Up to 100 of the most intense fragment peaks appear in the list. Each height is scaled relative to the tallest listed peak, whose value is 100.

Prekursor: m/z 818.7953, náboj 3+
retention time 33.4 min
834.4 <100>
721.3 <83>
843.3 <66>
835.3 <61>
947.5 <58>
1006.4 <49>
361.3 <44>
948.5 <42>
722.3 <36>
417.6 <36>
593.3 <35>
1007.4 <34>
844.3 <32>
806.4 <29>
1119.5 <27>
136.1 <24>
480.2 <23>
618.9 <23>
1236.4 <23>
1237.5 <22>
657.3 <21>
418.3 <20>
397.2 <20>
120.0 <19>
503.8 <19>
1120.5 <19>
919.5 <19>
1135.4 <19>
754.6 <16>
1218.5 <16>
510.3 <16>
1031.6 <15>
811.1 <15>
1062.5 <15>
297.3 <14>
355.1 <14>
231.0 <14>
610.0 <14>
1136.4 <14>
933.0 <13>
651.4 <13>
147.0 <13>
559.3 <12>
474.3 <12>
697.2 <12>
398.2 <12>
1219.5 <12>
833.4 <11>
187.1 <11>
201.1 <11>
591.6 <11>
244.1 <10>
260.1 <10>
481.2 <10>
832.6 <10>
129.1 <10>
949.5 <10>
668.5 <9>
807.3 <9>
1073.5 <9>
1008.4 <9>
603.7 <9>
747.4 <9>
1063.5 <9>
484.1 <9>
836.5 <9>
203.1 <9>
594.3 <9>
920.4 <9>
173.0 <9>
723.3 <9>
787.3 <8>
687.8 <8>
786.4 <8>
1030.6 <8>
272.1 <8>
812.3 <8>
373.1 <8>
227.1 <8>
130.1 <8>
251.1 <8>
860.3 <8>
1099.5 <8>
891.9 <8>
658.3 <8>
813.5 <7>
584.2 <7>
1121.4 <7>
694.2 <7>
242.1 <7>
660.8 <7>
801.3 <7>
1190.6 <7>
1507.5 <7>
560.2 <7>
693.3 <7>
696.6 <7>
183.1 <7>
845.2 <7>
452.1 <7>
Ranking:
* RPLILQLIN[+0.9840]GVTEYGEFLHIK - secure
Modified residues: deamidation on N9 | Elemental formula: C115H184N28O31 | Monoisotopic mass: 2453.3682 Da | Precursor error: -1.7 ppm | Intensity explained: 72% | Backbone bonds with an ion: 17 of 20 | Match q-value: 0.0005 | From protein: Dynamin (shi, P27619) | Residues: 62-82 | Organism: Drosophila melanogaster | Observed mass: 2453.364 Da
Assignments:
834.4  b7
721.3  b6
843.3  y7
835.3  b7 isotope
947.5  b8
1006.4  y8
361.3  b6^2+
948.5  b8 isotope
722.3  b6 isotope
417.6  b7^2+
593.3  b5
1007.4  y8 isotope
844.3  y7 isotope
806.4  b14^2+ or a7
1119.5  b10
136.1  imm(Y)
480.2  b4
618.9  y10^2+
1236.4  y10
1237.5  y10 isotope
657.3  y5
397.2  y3
120.0  imm(F)
1120.5  b10 isotope
919.5  a8
1135.4  y9
754.6  y13^2+
1218.5  b11
510.3  y4
811.1  y14^2+
1062.5  b9
297.3  b5^2+
1136.4  y9 isotope
651.4  b12-18^2+
147.0  y1
474.3  b8^2+
1219.5  b11 isotope
260.1  y2
481.2  b4 isotope
668.5  y11^2+
1063.5  b9 isotope
594.3  b5 isotope
687.8  y12-18^2+
786.4  y6
658.3  y5 isotope
242.1  y2-18
660.8  b12^2+
1507.5  y13
693.3  a6
452.1  a4

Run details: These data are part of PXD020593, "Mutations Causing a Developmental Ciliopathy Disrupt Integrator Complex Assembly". The study's record names Drosophila melanogaster and Homo sapiens. Sample conditions: strain: S2. Enzyme used for proteolysis: trypsin. Mass spectrometer used: Orbitrap Fusion. Expect fragment mass errors of up to 0.5 m/z.